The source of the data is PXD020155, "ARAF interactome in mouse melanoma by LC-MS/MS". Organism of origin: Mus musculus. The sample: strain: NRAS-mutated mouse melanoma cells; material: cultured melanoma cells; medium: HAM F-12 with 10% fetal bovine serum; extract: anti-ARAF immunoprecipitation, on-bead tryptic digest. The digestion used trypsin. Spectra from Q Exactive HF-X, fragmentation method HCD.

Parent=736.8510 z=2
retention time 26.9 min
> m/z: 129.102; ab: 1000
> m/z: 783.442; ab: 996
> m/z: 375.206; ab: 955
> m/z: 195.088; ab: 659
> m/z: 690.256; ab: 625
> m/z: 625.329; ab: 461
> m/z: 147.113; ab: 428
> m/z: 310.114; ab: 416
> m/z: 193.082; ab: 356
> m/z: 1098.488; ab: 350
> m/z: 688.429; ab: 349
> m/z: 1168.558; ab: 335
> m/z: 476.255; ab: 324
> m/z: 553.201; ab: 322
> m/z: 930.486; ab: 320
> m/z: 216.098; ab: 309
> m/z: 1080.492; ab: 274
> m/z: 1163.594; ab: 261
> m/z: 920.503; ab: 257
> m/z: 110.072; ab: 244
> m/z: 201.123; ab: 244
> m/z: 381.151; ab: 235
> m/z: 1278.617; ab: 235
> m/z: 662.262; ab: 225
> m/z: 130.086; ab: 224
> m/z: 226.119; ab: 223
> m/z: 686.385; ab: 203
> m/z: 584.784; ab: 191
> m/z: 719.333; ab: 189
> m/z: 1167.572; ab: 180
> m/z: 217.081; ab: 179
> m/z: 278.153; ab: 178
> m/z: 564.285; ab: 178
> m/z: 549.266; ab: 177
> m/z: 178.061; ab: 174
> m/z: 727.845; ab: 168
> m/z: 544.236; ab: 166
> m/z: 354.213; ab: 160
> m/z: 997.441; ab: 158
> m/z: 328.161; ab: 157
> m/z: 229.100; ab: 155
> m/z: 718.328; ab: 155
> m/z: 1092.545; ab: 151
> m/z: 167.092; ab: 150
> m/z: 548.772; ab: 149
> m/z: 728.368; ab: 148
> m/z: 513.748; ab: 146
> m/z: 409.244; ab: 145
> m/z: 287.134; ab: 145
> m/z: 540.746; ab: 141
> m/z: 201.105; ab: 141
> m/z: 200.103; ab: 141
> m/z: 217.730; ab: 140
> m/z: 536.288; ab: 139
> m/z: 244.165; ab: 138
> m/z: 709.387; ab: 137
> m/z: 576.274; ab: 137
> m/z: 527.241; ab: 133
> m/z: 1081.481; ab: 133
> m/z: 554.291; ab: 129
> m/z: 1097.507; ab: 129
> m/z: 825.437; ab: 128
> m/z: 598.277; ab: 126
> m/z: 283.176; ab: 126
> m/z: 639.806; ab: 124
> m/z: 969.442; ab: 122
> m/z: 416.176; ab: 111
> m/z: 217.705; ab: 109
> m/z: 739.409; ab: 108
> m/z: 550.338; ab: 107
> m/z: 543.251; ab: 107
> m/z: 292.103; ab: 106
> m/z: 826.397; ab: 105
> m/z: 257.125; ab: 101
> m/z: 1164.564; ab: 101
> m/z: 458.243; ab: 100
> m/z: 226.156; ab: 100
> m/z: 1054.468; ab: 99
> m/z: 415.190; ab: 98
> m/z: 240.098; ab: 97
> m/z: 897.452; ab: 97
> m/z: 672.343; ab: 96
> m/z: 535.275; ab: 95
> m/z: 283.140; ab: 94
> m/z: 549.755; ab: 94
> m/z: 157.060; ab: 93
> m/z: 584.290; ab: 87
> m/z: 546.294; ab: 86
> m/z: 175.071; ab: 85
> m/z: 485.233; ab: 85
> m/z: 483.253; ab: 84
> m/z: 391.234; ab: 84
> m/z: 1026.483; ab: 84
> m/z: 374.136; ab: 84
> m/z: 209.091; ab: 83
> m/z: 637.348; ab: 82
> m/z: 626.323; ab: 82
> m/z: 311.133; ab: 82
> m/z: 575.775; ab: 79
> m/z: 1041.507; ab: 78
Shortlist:
* GHDAGDHPPITPMK (prob. 0.99)
Modifications: none; Calculated monoisotopic mass: 1471.6878 Da; Precursor mass error: -0.2 ppm; Matched intensity: 51%; Bond coverage: 10 of 13; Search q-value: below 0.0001; Organism: Mus musculus; Order taken from the database: G1-H2, G5-D6, P9-I10
Peak identities: 110.072 = Imm-H; 129.102 = y1-H2O; 130.086 = y1-NH3; 147.113 = y1; 167.092 = a2; 195.088 = b2; 201.105 = internal-PM-CO; 229.100 = internal-PM; 278.153 = y2; 292.103 = b3-H2O; 310.114 = b3; 375.206 = y3; 381.151 = b4; 409.244 = internal-PPIT; 458.243 = y4-H2O; 476.255 = y4; 540.746 = b11-H2O^2; 549.755 = b11^2; 553.201 = b6; 598.277 = b12^2; 639.806 = y12^2; 662.262 = a7; 686.385 = y6; 690.256 = b7; 727.845 = precursor-H2O^2; 783.442 = y7; 920.503 = y8; 997.441 = b10; 1080.492 = b11-H2O; 1092.545 = y10; 1098.488 = b11; 1163.594 = y11; 1278.617 = y12
Probably mixed in: SQAQQPQKEAALSS [z=2] - 193.082 = y2; 216.098 = b2; 287.134 = b3; 415.190 = b4; 543.251 = b5; 930.486 = y9; 1167.572 = b11